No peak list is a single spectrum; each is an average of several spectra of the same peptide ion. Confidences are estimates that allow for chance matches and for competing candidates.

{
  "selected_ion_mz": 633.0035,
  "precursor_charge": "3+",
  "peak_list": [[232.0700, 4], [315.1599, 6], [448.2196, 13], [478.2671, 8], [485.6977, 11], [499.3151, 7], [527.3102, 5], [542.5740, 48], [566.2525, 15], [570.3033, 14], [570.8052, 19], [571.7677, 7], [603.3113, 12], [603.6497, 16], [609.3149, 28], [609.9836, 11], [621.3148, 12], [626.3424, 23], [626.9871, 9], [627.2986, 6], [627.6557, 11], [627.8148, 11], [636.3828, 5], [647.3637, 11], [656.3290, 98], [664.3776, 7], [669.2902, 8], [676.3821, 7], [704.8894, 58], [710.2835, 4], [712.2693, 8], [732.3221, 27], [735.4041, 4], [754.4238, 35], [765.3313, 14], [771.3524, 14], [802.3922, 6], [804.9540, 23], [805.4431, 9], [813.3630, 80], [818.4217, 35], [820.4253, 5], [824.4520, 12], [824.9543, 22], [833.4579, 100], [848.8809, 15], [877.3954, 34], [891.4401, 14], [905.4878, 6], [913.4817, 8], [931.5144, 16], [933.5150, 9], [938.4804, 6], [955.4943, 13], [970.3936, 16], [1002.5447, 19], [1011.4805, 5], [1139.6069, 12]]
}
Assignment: AC(cam)GTVGVIHAIGNATSQIK, confident, 99%
Mods: carbamidomethylation on C2
Molecular formula: C80H137N25O26S
Theoretical neutral mass: 1895.9887 Da
Matched intensity: 43%
Backbone bonds with an ion: 11 of 18
Residues whose order the peaks leave open: V7-I8, G12-N13, A14-K19
Peak annotations:
ion	m/z
y17 2+	833.46
y14 2+	704.89
y15 2+	754.42
y8	818.42
y18 3+	609.31
y16 2+	804.95
y17-NH3 2+	824.95
y11 2+ M+1	570.81
y10	1002.54
y9	931.51
y11 2+	570.30
b9 2+	448.22
y17-H2O 2+	824.45
y11	1139.61
y6	647.36
y16 2+ M+1	805.44
precursor-H2O 3+	626.99
y18 2+	913.48
y13 2+	676.38
int(GTVG)	315.16
b2	232.07

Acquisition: The sample is from Zea mays. Fragmentation by CID.